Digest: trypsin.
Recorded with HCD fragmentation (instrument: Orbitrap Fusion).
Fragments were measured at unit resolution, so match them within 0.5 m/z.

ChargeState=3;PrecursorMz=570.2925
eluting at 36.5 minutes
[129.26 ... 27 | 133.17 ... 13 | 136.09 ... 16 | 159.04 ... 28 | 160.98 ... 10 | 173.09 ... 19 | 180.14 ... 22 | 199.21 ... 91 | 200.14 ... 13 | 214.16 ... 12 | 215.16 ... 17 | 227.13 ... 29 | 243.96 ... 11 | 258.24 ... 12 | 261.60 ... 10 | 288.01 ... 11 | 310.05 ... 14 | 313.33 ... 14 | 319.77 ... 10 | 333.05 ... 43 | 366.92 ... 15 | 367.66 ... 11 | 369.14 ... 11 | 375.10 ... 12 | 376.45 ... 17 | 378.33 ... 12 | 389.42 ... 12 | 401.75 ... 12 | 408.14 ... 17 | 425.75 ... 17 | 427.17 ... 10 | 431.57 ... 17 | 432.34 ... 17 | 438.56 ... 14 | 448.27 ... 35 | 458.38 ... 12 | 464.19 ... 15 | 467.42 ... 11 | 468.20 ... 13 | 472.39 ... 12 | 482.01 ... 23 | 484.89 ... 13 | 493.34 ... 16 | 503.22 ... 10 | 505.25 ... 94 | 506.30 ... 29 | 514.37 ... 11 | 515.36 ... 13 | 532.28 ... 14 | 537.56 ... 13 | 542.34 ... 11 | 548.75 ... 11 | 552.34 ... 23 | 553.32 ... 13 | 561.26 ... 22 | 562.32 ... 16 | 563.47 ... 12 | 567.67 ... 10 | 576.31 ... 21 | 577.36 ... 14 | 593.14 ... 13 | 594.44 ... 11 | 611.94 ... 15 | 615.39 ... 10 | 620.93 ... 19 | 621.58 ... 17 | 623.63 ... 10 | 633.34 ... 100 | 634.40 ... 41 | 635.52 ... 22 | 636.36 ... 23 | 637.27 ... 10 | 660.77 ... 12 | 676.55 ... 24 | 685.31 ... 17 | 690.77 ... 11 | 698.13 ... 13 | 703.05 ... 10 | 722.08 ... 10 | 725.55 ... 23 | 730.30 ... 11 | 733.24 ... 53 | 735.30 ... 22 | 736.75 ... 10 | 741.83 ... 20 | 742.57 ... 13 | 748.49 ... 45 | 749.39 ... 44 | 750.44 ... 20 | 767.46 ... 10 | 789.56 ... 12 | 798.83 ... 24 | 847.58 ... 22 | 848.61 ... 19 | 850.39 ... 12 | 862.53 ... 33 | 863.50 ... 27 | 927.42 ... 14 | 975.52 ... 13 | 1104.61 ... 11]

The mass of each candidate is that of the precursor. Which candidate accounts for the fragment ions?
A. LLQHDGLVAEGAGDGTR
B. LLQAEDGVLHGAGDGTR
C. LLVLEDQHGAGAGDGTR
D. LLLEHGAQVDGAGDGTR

D: LLLEHGAQVDGAGDGTR. Matching the b and y ions to the spectrum gives 12 for A, 11 for B, 12 for C and 20 for D.

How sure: 0.99
Labelled peaks: 199.21 -> a2, 227.13 -> b2, 333.05 -> y3, 448.27 -> y4, 505.25 -> y5, 506.30 -> y5 iso1, 552.34 -> y12^2, 567.67 -> b11^2, 576.31 -> y6, 620.93 -> y13^2, 633.34 -> y7, 634.40 -> y7 iso1, 685.31 -> y14^2, 741.83 -> y15^2, 748.49 -> y8, 847.58 -> y9, 862.53 -> b8, 975.52 -> y10